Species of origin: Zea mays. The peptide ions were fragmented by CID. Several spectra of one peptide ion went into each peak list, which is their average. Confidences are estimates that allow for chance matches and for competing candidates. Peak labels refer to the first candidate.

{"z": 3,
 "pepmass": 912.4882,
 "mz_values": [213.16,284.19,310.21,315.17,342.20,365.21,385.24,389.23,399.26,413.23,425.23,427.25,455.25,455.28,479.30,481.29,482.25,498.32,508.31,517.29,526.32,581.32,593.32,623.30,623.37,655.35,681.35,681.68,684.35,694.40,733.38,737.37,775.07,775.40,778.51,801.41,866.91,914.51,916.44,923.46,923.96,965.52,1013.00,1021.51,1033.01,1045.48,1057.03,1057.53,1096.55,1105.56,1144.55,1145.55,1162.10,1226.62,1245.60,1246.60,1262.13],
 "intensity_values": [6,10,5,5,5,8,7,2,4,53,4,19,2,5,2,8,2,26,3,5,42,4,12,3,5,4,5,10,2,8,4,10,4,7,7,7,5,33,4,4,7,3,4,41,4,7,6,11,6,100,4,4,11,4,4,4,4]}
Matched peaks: 1105.56: y20++ | 413.23: b4 | 526.32: b5 | 1021.51: y18++ | 498.32: a5 | 427.25: int LAEL | 593.32: int PAPVLN(deam) | 1162.10: y21++ | 1057.53: y19++ iso1 | 284.19: b3 | 365.21: int PAPV | 694.40: b7 | 1045.48: y8 | 801.41: y6 | 385.24: a4 | 923.96: y16++ iso1 | 1057.03: y19++ | 213.16: b2 | 1096.55: y20-H2O++ | 866.91: y15++ | 517.29: y4 | 310.21: int PVL | 623.37: b6 | 1246.60: y10 iso1 | 923.46: y16++ | 916.44: y7 | 1262.13: y23++ | 425.23: int PVLN(deam) | 1245.60: y10 | 1013.00: y18-NH3++ | 1226.62: y22++ | 1145.55: y9 iso1 | 1144.55: y9 | 508.31: b5-H2O | 623.30: y10++ | 389.23: y3 | 482.25: int PVLN(deam)G
Putative peptide: VLAELPAPVLN(deam)GTTLTVEDFHQELK, 0.99
Chemical formula: C124H199N29O40; Calculated mass: 2734.4429 Da; Matched intensity: 78%